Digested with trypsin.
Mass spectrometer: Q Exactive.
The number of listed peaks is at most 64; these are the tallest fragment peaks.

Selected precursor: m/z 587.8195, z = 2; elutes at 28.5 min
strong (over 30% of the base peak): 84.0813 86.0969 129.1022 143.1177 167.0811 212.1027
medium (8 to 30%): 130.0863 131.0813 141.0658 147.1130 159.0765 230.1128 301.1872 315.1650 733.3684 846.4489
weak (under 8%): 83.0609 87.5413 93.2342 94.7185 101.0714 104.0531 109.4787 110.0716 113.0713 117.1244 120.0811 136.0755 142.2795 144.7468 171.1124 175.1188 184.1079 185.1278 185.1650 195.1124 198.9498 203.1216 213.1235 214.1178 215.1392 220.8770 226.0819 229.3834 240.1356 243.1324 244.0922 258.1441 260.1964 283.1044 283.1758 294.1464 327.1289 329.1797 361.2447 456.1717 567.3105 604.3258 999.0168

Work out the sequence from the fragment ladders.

For the precursor at m/z 587.8195 in charge state 2+, the neutral mass is 1173.624 Da.

y ladder (C-terminus first), start = water + proton (19.018):
y1 147.1130: +128.0952 = K
y2 260.1964: +113.0834 = L/I
y3 361.2447: +101.0483 = T
y5 604.3258: +243.0811 = a gap that fits D + Q, or E + N, or G + W (order open)
y6 733.3684: +129.0426 = E
y7 846.4489: +113.0805 = L/I
Going from the last y ion to the whole peptide (MH+): 328.18 = residues not identified by this step

b ladder, read from the N-terminal end, beginning with a proton (1.007):
b2 159.0765: +158.0692 = a gap that fits A + S, or G + T (order open)
b3 230.1128: +71.0363 = A
b4 329.1797: +99.0669 = V

So far the sequence reads {158.0692}AVLE{243.0811}TLK, with masses in place of the unread parts. Mass does not tell L from I, so L stands for either.

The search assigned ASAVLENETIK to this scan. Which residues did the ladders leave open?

The gap of 158.0692 is AS, calculated 158.069.
The gap of 243.0811 is NE, calculated 243.086.
Calculated mass 1173.624 Da; observed 1173.624 Da.

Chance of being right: 0.99
Ion assignments:
84.0813  imm K-NH3
86.0969  imm L/I
129.1022  y(1)-H2O
130.0863  y(1)-NH3
131.0813  a(2)
141.0658  b(2)-H2O
143.1177  internal AV-CO
147.1130  y(1)
159.0765  b(2)
171.1124  internal AV
212.1027  b(3)-H2O
215.1392  internal TI
226.0819  internal EN-H2O
230.1128  b(3)
240.1356  internal SAV-H2O
243.1324  internal LE
244.0922  internal EN
258.1441  internal SAV
260.1964  y(2)
301.1872  a(4)
329.1797  b(4)
361.2447  y(3)
604.3258  y(5)
733.3684  y(6)
846.4489  y(7)